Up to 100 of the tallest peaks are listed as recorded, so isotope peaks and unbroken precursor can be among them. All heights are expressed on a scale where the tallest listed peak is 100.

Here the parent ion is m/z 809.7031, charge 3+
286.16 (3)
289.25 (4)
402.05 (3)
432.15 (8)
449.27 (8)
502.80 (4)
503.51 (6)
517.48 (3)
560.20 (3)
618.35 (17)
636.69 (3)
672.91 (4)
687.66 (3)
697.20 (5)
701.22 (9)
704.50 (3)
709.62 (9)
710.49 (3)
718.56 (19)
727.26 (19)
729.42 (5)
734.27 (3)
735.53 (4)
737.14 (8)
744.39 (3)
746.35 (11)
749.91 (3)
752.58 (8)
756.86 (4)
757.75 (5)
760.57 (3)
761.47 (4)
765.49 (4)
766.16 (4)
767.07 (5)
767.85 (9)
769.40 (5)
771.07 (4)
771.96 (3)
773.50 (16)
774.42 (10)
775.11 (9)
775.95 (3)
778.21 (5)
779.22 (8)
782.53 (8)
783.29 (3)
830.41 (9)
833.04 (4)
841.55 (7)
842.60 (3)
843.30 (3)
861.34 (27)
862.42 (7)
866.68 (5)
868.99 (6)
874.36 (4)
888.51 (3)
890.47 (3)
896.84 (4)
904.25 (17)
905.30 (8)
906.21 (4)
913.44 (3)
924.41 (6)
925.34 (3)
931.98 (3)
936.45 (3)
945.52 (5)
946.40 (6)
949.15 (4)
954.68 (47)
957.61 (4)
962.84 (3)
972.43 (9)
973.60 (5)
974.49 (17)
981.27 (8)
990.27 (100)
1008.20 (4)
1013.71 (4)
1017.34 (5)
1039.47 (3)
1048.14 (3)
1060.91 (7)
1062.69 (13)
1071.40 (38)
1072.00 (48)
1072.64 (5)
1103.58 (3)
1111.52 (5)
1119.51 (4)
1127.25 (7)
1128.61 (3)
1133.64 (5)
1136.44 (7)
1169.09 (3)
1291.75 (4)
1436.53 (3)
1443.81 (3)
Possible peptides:
1. (+57.02)-NNYATM(+15.99)RPDSTEIDQDTINR (80%)
2. none of these (20%)
Fragment ions: 286.16 (b(2)), 289.25 (y(2)), 432.15 (b(3)-NH3), 449.27 (b(3)), 618.35 (y(5)), 718.56 (b(12)-H2O 2+), 727.26 (b(12) 2+), 746.35 (y(6)), 752.58 (y(13) 2+), 775.11 (b(13)-H2O 2+), 830.41 (y(14) 2+), 861.34 (y(7)), 862.42 (y(7) isotope), 904.25 (y(15) 2+), 924.41 (b(7)), 925.34 (b(7) isotope), 954.68 (y(16) 2+), 962.84 (b(16) 2+), 974.49 (y(8)), 990.27 (y(17) 2+), 1062.69 (y(18)-H2O 2+), 1071.40 (y(18) 2+), 1103.58 (y(9)), 1128.61 (y(19) 2+), 1136.44 (b(9))

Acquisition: In terms of species, the sample is from Mus musculus. Sample conditions: material: heart ventricle lysate. The proteins had been digested by trypsin. Measured on LTQ Orbitrap Discovery (CID). Expect fragment mass errors of up to 0.5 m/z.